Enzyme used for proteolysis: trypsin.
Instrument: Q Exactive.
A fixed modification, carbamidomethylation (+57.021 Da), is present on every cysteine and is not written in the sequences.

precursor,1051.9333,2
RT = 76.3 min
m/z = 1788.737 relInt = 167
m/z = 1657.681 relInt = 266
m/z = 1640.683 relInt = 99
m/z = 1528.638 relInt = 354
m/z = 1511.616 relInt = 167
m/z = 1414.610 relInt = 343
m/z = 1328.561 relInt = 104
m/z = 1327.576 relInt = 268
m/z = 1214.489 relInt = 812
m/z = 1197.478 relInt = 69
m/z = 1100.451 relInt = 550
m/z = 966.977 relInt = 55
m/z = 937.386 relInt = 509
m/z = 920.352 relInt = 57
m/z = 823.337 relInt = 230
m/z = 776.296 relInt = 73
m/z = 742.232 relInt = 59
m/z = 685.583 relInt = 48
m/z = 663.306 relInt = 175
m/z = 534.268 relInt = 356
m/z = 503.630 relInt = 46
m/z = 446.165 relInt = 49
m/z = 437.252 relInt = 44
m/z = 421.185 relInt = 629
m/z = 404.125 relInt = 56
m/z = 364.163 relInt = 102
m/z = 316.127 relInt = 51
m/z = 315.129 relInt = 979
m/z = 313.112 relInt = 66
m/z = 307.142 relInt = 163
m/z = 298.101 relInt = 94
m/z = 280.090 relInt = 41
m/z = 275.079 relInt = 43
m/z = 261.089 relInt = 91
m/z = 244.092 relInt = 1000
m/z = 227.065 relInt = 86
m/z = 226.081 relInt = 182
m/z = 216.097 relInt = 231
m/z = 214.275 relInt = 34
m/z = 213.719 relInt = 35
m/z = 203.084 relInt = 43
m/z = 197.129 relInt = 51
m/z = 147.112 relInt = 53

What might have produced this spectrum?
  NEAMENSLNYNCELGGCK | 0.99

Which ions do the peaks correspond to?
244.092 = b2, 315.129 = b3, 1214.489 = y10, 421.185 = y4, 1100.451 = y9, 937.386 = y8, 534.268 = y5, 1528.638 = y13, 1414.610 = y12, 1327.576 = y11, 1657.681 = y14, 216.097 = a2, 823.337 = y7, 226.081 = b2-H2O, 663.306 = y6, 1511.616 = y13-NH3, 1788.737 = y15, 307.142 = y2, 364.163 = y3, 1640.683 = y14-NH3, 298.101 = b3-NH3, 261.089 = internal ME, 227.065 = b2-NH3, 776.296 = b7, 1197.478 = y10-NH3, 920.352 = y8-NH3, 404.125 = internal NCE, 147.112 = y1, 446.165 = b4, 275.079 = internal NC, 203.084 = internal AM